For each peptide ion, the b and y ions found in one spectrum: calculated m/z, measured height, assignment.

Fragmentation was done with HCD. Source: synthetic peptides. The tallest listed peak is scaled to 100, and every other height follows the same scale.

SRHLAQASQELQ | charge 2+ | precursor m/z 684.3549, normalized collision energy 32
147.08 64 y_1
244.14 6 b_2
260.16 36 y_2
347.19 7 b_6++
381.20 6 b_3
382.71 4 b_7++
426.23 8 b_8++
490.26 23 b_9++
494.28 22 b_4
554.78 100 b_10++
565.32 19 b_5
611.32 22 b_11++
675.33 7 y_6
693.38 33 b_6
764.42 25 b_7
851.45 19 b_8
979.51 15 b_9
1108.55 66 b_10
1221.63 21 b_11

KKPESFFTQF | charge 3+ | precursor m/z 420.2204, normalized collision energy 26
129.10 16 b_2++
166.09 100 y_1
257.20 5 b_2
294.14 1 y_2
359.20 11 b_6++
432.73 21 b_7++
483.26 17 b_8++
547.29 14 b_9++
570.32 4 b_5
717.39 14 b_6
864.46 11 b_7
965.51 5 b_8

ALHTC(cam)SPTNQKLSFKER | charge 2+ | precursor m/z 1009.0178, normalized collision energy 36
175.12 28 y_1
322.19 100 b_3
423.24 24 b_4
432.26 12 y_3
579.32 13 y_4
666.36 33 y_5
779.44 24 y_6
848.43 11 y_14++
907.54 12 y_7
916.96 14 y_15++
1035.59 10 y_8
1250.69 9 y_10
1347.74 65 y_11
1434.77 32 y_12
1594.80 32 y_13
1695.85 29 y_14

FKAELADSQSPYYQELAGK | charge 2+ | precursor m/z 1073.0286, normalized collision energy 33
147.11 13 y_1
204.13 43 y_2
275.17 60 y_3
276.17 62 b_2
347.21 36 b_3
388.26 44 y_4
476.25 30 b_4
517.30 41 y_5
589.33 27 b_5
645.36 34 y_6
660.37 32 b_6
775.40 40 b_7
808.42 35 y_7
814.88 4 b_14++
862.43 12 b_8
879.40 14 b_15++
971.48 8 y_8
990.49 21 b_9
999.49 11 y_18++
1068.54 100 y_9
1077.52 36 b_10
1155.57 65 y_10
1283.63 10 y_11
1337.64 9 b_12
1370.66 38 y_12
1485.69 26 y_13
1500.70 10 b_13
1556.72 20 y_14

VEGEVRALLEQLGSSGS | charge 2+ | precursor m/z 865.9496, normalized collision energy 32
106.05 5 y_1
163.07 14 y_2
229.12 38 b_2
250.10 27 y_3
286.14 10 b_3
337.14 17 y_4
394.16 22 y_5
415.18 13 b_4
427.74 4 b_8++
484.28 12 b_9++
507.24 34 y_6
514.25 4 b_5
548.80 22 b_10++
612.83 47 b_11++
635.30 12 y_7
669.37 13 b_12++
670.35 22 b_6
697.89 7 b_13++
723.38 1 y_14++
741.39 17 b_7
741.40 17 b_14++
764.34 6 y_8
854.47 63 b_8
877.43 2 y_9
967.56 87 b_9
1096.60 97 b_10
1217.65 10 y_12
1224.66 100 b_11
1316.72 6 y_13
1337.74 63 b_12
1394.76 35 b_13
1445.76 1 y_14
1481.80 12 b_14
1502.78 7 y_15

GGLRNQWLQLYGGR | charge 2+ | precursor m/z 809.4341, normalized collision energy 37
115.05 2 b_2
175.12 72 y_1
228.13 24 b_3
232.14 15 y_2
289.16 58 y_3
384.24 44 b_4
406.71 13 b_7++
452.23 63 y_4
463.25 14 b_8++
498.28 22 b_5
527.28 17 b_9++
565.31 54 y_5
626.34 39 b_6
693.37 65 y_6
752.41 9 y_12++
806.45 100 y_7
812.42 47 b_7
925.50 43 b_8
992.53 76 y_8
1053.56 71 b_9
1120.59 51 y_9
1166.64 32 b_10
1234.63 74 y_10
1329.71 7 b_11
1386.73 6 b_12
1443.75 12 b_13